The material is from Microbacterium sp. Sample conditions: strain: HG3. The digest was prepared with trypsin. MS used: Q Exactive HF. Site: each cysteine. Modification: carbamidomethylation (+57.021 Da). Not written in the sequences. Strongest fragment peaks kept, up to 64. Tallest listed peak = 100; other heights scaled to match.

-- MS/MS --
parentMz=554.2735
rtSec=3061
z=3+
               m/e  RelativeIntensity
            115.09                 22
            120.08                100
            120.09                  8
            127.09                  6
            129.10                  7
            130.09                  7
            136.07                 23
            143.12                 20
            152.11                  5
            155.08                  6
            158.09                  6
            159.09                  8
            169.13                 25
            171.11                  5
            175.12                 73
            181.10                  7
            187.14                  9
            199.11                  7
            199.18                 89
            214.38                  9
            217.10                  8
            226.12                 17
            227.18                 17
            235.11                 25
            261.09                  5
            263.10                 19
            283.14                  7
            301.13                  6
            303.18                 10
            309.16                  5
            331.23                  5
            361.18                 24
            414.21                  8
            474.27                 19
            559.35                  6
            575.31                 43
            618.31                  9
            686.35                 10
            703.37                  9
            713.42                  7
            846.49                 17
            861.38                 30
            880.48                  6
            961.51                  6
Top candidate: GLYHFDAGPQTLADR
Confidence: 99%
Could also be: -
Mods: none
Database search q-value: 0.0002
Observed mass: 1659.799 Da
Residues whose order the peaks leave open: G1-L2, Y3-F5, D6-G8
Peak annotations: 120.08 is immonium F, 175.12 is y1, 575.31 is y5, 861.38 is b8, 235.11 is internal FD-CO, 361.18 is y3, 136.07 is immonium Y, 143.12 is a2, 474.27 is y4, 263.10 is internal FD, 226.12 is internal PQ, 686.35 is b13++, 618.31 is b5, 703.37 is y6, 283.14 is internal GPQ, 181.10 is y3++, 158.09 is y1-NH3, 301.13 is internal YH, 155.08 is internal GP, 127.09 is internal GP-CO, 171.11 is b2